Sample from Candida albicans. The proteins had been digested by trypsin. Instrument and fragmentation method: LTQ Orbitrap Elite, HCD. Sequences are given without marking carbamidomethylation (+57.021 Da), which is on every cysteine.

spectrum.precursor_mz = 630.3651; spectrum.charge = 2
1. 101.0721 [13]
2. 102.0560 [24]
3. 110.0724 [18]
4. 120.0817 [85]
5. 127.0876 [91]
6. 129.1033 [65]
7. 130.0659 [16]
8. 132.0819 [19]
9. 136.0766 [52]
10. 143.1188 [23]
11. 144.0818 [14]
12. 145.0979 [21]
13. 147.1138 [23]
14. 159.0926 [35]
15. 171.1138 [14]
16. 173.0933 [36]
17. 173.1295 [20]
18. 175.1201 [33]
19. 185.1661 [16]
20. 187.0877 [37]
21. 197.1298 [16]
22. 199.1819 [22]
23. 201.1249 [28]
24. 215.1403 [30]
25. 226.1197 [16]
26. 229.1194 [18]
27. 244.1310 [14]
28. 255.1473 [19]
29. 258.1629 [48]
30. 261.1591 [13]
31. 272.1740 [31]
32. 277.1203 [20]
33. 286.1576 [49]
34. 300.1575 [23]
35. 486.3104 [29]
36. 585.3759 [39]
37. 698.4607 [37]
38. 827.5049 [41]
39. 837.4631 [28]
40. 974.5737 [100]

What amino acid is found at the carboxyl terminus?
R, that is, arginine.

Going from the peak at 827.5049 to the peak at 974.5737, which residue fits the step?
A difference of 147.0688 is observed; it matches phenylalanine (F), residue mass 147.0684.

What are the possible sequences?
VWFELVTIPR [secure]

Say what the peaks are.
  102.06 immonium E
  120.08 immonium F
  159.09 immonium W
  173.13 int(VT-CO)
  175.12 y1
  197.13 int(TI-H2O)
  201.12 int(VT)
  215.14 int(TI)
  255.15 y2-NH3
  258.16 a2
  272.17 y2
  277.12 int(FE)
  286.16 b2
  486.31 y4
  585.38 y5
  698.46 y6
  827.50 y7
  974.57 y8

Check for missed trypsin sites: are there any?
None present.